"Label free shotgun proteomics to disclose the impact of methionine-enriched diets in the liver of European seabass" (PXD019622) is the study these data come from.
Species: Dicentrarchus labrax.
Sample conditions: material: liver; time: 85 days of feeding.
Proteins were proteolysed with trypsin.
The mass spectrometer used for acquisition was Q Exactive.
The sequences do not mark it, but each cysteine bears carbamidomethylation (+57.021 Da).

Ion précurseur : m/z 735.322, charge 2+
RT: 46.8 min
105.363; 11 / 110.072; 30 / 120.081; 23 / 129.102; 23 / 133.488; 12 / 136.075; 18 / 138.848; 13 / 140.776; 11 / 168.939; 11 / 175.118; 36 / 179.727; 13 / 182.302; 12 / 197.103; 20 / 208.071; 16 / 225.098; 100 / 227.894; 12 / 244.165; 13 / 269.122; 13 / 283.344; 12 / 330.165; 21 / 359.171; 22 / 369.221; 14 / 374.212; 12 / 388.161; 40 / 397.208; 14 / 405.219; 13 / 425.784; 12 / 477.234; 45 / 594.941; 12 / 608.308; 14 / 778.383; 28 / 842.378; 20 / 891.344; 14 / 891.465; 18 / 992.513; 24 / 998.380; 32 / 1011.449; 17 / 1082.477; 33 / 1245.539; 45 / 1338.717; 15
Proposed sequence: SHYANMWNQYR [strong, 90%]
Mods: none | Chemical formula: C65H88N20O18S | Theoretical neutral mass: 1468.6306 Da | Explained intensity: 39% | Bond coverage: 4 of 10 | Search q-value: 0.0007 | Species: Dicentrarchus labrax | Precursor neutral mass: 1468.629 Da | Order taken from the database: S1-H2, N5-Y10
Identified fragments:
- 225.098: b2
- 1245.539: y9
- 388.161: b3
- 175.118: y1
- 1082.477: y8
- 110.072: imm H
- 197.103: a2
- 136.075: imm Y
- 1011.449: y7